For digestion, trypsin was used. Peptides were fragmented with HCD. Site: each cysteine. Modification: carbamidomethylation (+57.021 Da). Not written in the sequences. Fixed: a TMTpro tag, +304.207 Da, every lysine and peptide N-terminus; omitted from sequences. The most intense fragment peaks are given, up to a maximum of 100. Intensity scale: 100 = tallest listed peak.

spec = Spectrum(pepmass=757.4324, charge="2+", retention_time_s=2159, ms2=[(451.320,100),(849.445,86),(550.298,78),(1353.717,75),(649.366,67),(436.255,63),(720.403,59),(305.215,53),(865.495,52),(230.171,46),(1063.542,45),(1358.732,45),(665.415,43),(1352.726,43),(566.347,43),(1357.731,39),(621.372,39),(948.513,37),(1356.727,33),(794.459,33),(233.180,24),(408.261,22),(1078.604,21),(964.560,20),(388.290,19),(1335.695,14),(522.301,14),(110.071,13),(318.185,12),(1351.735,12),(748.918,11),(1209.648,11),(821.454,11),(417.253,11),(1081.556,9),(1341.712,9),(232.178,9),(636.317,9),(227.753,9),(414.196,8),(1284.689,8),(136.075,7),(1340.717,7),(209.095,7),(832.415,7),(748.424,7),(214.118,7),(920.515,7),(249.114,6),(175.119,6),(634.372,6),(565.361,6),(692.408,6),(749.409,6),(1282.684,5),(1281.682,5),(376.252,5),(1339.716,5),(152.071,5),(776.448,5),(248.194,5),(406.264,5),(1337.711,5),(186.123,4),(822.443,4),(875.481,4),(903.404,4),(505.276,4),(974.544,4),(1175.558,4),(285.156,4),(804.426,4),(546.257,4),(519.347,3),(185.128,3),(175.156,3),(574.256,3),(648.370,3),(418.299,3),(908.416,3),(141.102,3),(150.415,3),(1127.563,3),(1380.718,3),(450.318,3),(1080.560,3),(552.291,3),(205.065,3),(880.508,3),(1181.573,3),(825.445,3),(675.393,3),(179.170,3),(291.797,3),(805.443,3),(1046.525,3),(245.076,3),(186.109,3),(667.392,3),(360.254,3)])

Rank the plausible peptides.
MNVAEVDK
P(correct): 0.99

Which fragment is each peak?
internal-NV-CO at 186.12, internal-NV at 214.12, internal-NVA at 285.16, intact tag at 305.22, a1 at 408.26, internal-NVAE at 414.20, b1 at 436.26, y1 at 451.32, a2 at 522.30, b2 at 550.30, y2 at 566.35, a3 at 621.37, b3 at 649.37, y3 at 665.42, a4 at 692.41, b4 at 720.40, prec-H2O(2+) at 748.42, prec-NH3(2+) at 748.92, y4-H2O at 776.45, y4 at 794.46, a5 at 821.45, b5-NH3 at 832.42, b5 at 849.45, y5 at 865.50, a6 at 920.52, b6 at 948.51, y6 at 964.56, b7 at 1063.54, y7 at 1078.60